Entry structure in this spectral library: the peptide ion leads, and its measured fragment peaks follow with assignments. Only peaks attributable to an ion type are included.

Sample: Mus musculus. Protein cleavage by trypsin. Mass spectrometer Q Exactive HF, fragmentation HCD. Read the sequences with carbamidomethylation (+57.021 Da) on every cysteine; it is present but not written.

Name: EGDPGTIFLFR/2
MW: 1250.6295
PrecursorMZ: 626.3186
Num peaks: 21
120.081 48 immonium F
127.086 11 int. PG-CO
155.080 27 int. PG
169.060 27 b2-H2O
175.118 49 y1
187.143 83 int. TI-CO
215.138 14 int. TI
238.118 29 int. PGT-H2O
256.128 27 int. PGT
284.086 32 b3-H2O
302.098 11 b3
322.186 28 y2
435.269 27 y3
466.769 24 y8-H2O 2+
475.772 18 y8 2+
582.339 100 y4
695.420 60 y5
796.467 38 y6
835.480 16 y7-H2O
853.489 77 y7
950.540 86 y8
Probability: 99%

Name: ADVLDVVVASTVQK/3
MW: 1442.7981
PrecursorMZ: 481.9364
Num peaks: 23
129.101 41 y1-H2O
143.118 35 int. VA-CO
147.112 30 y1
159.076 32 a2
169.060 14 b2-H2O
171.112 23 int. VA
187.071 29 b2
187.108 33 int. DV-CO
199.144 13 int. VV
215.102 41 int. DV
229.117 24 int. LD
257.159 50 y2-H2O
258.143 78 a3
275.170 47 y2
286.138 83 b3
328.185 64 int. DVL
374.237 24 y3
475.285 23 y4
514.250 44 b5
562.316 68 y5
613.319 35 b6
633.353 100 y6
732.422 63 y7
Probability: 99%

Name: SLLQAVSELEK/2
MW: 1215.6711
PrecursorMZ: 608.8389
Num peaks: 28
129.102 26 y1-H2O
130.086 13 y1-NH3
143.117 4 int. AV-CO
147.112 23 y1
171.112 5 int. AV
173.128 100 a2
199.070 8 int. SE-H2O
201.122 62 b2
215.138 13 int. EL-CO
217.080 11 int. SE
242.150 18 int. LQ
243.132 19 int. EL
258.143 10 y2-H2O
276.154 9 y2
299.169 4 int. QAV
313.184 7 int. LQA
314.205 4 b3
330.166 9 int. SEL
387.185 4 int. AVSE
389.237 12 y3
443.234 7 y8-H2O 2+
518.277 8 y4
605.309 24 y5
704.377 19 y6
775.417 45 y7
886.448 18 y8-NH3
903.478 17 y8
1016.548 13 y9
Probability: 99%